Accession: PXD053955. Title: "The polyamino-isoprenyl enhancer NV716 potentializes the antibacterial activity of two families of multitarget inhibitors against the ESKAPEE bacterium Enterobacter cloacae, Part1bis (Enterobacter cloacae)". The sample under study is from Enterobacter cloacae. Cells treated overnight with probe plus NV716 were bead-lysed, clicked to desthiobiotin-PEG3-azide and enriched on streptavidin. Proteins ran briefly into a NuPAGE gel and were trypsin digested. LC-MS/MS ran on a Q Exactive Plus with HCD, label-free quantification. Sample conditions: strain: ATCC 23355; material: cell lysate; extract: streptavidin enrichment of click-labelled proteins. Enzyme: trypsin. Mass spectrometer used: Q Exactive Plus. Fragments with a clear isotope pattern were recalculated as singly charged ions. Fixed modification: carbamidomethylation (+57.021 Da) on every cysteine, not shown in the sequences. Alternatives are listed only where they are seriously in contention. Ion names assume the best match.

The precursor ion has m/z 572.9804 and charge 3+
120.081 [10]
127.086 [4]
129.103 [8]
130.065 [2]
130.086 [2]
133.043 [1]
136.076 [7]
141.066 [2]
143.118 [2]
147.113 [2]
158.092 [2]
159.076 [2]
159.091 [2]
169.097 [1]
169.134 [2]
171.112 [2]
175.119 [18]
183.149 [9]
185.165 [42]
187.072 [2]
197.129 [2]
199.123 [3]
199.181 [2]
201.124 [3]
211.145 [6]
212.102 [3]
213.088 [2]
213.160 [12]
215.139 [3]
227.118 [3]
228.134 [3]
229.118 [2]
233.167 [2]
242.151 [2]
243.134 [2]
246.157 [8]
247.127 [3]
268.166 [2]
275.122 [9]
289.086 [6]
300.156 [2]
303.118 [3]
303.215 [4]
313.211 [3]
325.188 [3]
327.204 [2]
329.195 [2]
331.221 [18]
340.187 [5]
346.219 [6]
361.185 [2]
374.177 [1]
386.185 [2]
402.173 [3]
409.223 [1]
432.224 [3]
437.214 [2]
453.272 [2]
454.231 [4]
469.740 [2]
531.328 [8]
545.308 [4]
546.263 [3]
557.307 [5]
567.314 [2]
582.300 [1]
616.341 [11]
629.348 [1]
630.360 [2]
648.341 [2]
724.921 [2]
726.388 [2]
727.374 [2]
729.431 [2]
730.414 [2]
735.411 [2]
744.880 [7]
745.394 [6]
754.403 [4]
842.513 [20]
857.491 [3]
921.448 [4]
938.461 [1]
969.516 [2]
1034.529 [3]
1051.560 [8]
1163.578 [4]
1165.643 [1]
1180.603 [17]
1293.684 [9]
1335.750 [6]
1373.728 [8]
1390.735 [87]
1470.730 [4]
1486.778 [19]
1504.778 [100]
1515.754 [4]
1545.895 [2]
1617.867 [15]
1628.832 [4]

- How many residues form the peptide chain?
  14 residues long.

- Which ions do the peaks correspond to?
  y1 +R (175.12); y2 +R (331.22); y7²⁺ (469.74); y8 +I (1051.56); y9 +E (1180.60); y10 +L (1293.68); y11 +P (1390.74); y12 +N (1504.78); y13 +I (1617.87); b2 +VI (213.16); b3 +N (327.20); y1-NH3 (158.09); y2-H2O (313.21); y7-NH3 (921.45); y8-NH3 (1034.53); y9-NH3 (1163.58); y12-H2O (1486.78); a2 (185.17); int(PL-CO) (183.15); int(SL) (201.12); int(PL) (211.15); int(NP) (212.10); int(LE-CO) (215.14); int(IN) (228.13); int(LD) (229.12); int(LE) (243.13); int(INP) (325.19); int(PLE) (340.19); int(PLEI) (453.27); int(NPLE) (454.23); Y immonium (136.08)

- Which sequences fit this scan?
  VINPLEIYESLDRR [0.99]